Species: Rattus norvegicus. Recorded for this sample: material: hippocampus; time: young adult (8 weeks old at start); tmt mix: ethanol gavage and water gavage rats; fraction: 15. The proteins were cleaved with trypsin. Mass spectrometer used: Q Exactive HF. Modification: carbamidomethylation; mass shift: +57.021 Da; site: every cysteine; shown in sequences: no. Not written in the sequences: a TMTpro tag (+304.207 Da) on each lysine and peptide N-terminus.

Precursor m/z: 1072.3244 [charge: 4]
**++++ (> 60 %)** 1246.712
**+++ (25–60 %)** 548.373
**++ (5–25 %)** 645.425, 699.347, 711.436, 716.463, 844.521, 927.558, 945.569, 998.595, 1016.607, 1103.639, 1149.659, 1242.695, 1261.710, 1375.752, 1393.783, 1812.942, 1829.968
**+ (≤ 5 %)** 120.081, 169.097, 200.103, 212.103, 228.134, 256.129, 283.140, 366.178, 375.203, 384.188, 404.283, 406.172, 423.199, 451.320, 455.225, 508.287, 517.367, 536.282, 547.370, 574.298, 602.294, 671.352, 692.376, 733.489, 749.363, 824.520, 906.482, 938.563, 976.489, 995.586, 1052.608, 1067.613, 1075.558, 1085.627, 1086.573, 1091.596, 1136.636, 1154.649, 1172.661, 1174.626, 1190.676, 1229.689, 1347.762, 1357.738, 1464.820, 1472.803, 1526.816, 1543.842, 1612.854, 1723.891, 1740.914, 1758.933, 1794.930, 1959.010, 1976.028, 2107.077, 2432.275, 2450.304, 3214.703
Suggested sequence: VIQAQTASSANPASQAFFLNVVDSAAFPPGGNLYPK
Match confidence: 0.99
Molecular formula: C183[13C]14H303N45[15N]4O57 | Calculated mass: 4285.2669 Da | Error: +0.4 ppm | Backbone bonds with an ion: 27 of 35 | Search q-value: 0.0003 | Source protein: Syntenin-1 (Sdcbp, Q9JI92) | Species: Rattus norvegicus | Order not shown by the fragments: S14-Q15, F17-V21, V22-A25
Peak identities: y9 1246.712; y2 548.373; b11 1375.752; b7-H2O 998.595; b6 945.569; b16 1829.968; b5 844.521; b7 1016.607; b3 645.425; y8 1149.659; b6-H2O 927.558; b4 716.463; b8 1103.639; y3 711.436; b16-NH3 1812.942; b10 1261.710; y10 1393.783; immonium F 120.081; b2 517.367; int. PPGGNL 536.282; b1 404.283; b13 1543.842; b9-H2O 1172.661; b21 2450.304; y7 1052.608; int. PASQAF 602.294; y1 451.320; b13-NH3 1526.816; b17-H2O 1959.010; int. PASQA 455.225; b9 1190.676; b8-H2O 1085.627; b11-H2O 1357.738; y9-NH3 1229.689; y4 824.520; b12 1472.803; int. PASQ 384.188; b15-H2O 1740.914; int. PPGGN 423.199; int. NP 212.103; int. ANP 283.140; a11 1347.762; int. AFF 366.178; b14-H2O 1612.854; b18-NH3 2107.077; int. PA 169.097; int. FLN 375.203; int. QA 200.103; b15 1758.933; int. PAS 256.129; y5 938.563; b21-H2O 2432.275; y6 995.586; int. LN 228.134; y11 1464.820